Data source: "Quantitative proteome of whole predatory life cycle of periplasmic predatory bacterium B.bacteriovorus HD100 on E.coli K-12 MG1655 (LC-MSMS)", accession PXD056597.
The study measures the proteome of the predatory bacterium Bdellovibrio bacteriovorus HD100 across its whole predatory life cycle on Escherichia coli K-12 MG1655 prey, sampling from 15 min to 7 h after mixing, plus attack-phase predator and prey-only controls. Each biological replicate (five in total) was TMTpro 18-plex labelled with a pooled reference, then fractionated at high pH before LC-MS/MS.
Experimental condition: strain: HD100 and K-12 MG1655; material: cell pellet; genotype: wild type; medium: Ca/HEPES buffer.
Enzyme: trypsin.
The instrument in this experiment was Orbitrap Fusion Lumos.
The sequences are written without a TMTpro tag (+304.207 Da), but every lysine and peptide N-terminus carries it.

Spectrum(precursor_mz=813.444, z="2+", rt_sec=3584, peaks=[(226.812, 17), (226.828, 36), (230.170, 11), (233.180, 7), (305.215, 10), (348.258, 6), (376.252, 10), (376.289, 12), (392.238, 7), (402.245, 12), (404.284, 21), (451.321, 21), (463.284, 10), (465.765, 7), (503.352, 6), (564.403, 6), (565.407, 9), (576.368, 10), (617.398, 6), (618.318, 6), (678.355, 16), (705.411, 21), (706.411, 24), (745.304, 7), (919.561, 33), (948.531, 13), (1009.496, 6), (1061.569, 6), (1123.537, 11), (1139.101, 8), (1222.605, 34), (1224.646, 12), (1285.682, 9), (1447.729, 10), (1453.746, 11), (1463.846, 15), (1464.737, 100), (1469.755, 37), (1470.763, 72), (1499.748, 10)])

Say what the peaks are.
y3 +VQR 402.25 | y5 +FE 678.36 | y8 +TTE 1009.50 | y9 +N 1123.54 | y10 +V 1222.61 | b1 +V 404.28 | b2 +V 503.35 | b3 +N 617.40 | b6 +TTE 948.53 | b8 +FE 1224.65 | a1 376.29 | cleaved tag 305.22

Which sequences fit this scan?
{"VVNTTEFEVQR": "99%"}

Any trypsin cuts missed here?
Missed cleavages: none.

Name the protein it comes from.
Uncharacterized protein (Bd2917, Q6MJ66), residues 54 to 64.

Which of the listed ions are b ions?
b1, b2, b3, b6 and b8.

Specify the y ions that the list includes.
y3, y5, y8, y9 and y10.